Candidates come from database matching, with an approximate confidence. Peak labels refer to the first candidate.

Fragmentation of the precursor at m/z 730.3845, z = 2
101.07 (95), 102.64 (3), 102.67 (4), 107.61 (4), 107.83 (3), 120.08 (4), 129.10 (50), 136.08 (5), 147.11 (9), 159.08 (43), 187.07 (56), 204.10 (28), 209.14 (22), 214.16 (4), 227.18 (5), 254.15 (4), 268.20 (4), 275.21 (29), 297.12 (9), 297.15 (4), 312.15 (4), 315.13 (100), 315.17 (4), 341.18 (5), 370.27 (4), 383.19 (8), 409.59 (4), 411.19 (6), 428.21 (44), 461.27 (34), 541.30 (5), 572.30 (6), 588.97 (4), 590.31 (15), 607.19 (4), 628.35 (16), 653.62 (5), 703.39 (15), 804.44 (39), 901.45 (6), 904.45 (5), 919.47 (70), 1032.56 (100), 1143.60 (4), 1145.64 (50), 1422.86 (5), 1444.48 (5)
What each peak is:
- 147.11: y1
- 275.21: y2
- 461.27: y4
- 590.31: y5
- 703.39: y6
- 804.44: y7
- 919.47: y8
- 1032.56: y9
- 1145.64: y10
- 187.07: b2
- 315.13: b3
- 428.21: b4
- 541.30: b5
- 129.10: y1-H2O
- 572.30: y5-H2O
- 901.45: y8-H2O
- 628.35: y11-H2O++
- 297.12: b3-H2O
- 411.19: b4-NH3
- 159.08: a2
- 315.17: GEK internal
- 101.07: immonium Q
Candidate: DAQLLDTLEGEKK, probability 99%
Theoretical neutral mass: 1458.7566 Da
Matched intensity: 84%
Cleavages seen: 10 of 12
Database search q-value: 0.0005
Neutral mass: 1458.754 Da
Residues the ladder does not order: D1-A2, G10-E11

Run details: The digestion used trypsin. The data come from Q Exactive.